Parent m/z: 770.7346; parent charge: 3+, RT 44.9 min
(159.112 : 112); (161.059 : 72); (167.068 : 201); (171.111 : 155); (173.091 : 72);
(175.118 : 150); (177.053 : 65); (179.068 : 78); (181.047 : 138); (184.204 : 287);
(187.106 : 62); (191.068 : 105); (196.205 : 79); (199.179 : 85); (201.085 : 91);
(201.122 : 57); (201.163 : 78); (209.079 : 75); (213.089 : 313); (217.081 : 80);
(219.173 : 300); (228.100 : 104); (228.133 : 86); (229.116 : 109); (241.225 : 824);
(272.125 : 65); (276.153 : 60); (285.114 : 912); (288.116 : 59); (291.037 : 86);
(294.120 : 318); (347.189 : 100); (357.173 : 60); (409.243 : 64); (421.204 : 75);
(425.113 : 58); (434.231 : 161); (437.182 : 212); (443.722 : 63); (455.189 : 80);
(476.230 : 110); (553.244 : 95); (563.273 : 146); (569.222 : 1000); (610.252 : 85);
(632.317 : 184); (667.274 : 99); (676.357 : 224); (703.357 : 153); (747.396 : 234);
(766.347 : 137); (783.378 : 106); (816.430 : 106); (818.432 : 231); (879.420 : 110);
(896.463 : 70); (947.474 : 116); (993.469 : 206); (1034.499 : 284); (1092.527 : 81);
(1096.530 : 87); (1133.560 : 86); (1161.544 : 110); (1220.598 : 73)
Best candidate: VAVDDPSVLAEVEAVLAGVEAEK
Confidence: 90%
Formula: C101H168N24O37; Theoretical neutral mass: 2309.2002 Da; Mass error: -7.9 ppm; Intensity explained: 11%; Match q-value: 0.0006; Precursor neutral mass: 2309.182 Da; Order taken from the database: V1-A2, V3-V8, A10-E11, V12-V15, G18-V19, E22-K23
Ion assignments: 632.317 = y6 | 171.111 = b2 | 703.357 = y7 | 476.230 = y4 | 816.430 = y8 | 783.378 = b8 | 347.189 = y3 | 1096.530 = b11 | 896.463 = b9 | 276.153 = y2

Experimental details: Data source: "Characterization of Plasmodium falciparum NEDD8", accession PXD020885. The sample analysed here came from Saccharomyces cerevisiae. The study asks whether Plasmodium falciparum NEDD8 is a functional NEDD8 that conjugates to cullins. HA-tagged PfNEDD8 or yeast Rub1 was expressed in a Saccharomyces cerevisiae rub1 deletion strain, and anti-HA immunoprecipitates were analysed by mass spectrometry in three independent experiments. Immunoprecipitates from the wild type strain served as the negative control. Conditions of this sample: strain: BY4741; material: anti-HA immunoprecipitate of cell lysate; genotype: rub1 deletion expressing HA-tagged P. falciparum NEDD8; treatment: anti-HA immunoprecipitation; medium: YPD; extract: in-gel tryptic digest. Proteins were digested with trypsin. Acquired on Q Exactive HF with HCD.